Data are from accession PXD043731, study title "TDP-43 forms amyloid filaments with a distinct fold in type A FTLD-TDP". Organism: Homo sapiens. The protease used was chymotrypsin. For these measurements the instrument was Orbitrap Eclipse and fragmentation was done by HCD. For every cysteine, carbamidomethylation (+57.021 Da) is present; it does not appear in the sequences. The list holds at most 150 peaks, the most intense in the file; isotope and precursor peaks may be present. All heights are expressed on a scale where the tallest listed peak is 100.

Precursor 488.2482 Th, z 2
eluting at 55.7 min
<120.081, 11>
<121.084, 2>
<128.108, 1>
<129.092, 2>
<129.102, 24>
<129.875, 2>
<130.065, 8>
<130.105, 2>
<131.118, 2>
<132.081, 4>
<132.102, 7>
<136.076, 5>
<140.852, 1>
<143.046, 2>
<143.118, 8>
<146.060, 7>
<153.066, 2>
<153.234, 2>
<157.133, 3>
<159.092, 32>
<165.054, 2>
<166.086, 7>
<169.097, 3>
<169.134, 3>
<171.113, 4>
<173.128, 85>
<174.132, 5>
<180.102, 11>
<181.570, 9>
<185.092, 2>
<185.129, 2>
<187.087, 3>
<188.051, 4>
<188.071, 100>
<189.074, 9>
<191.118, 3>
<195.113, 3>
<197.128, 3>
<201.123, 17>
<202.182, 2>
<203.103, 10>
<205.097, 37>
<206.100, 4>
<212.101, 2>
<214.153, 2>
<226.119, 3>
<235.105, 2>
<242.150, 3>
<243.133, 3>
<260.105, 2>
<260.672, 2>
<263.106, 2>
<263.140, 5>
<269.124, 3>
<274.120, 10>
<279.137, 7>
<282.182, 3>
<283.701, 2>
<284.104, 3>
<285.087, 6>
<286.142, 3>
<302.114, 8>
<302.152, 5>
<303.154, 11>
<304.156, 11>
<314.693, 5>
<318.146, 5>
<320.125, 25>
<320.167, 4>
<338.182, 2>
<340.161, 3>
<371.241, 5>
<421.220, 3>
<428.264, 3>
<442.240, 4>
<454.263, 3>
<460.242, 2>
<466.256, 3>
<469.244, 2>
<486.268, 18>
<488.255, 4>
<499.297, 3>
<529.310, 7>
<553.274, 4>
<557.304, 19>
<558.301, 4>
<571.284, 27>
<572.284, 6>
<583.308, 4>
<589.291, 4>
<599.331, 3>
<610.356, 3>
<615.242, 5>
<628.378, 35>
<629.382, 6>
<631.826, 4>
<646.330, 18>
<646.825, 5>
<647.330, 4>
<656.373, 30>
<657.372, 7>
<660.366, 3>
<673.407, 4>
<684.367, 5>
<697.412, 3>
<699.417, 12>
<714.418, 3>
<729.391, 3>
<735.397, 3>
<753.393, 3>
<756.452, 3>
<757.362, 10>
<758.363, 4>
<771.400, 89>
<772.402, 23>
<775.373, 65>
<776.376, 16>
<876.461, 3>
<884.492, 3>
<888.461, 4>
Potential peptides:
#1 SLERAVDW (near certain)
Elemental formula: C43H66N12O14
Mass error: -0.3 ppm
Intensity explained: 54%
Backbone bonds with an ion: 7 of 7
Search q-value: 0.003
Protein's organism: Homo sapiens
Stretches of unproven order: none
Fragment assignments:
  143.118 AV-CO internal
  159.092 immonium W
  171.113 AV internal
  173.128 a2
  174.132 a2 isotope
  187.087 y1-H2O
  201.123 b2
  205.097 y1
  206.100 y1 isotope
  243.133 LE internal
  286.142 AVD internal
  302.114 y2-H2O
  320.125 y2
  442.240 RAVD internal
  469.244 b4-NH3
  486.268 b4
  529.310 a5
  557.304 b5
  628.378 a6
  629.382 a6 isotope
  646.330 y5
  647.330 y5 isotope
  656.373 b6
  657.372 b6 isotope
  753.393 b7-H2O
  757.362 y6-H2O
  758.363 y6-H2O isotope
  771.400 b7
  772.402 b7 isotope
  775.373 y6
  776.376 y6 isotope
  888.461 y7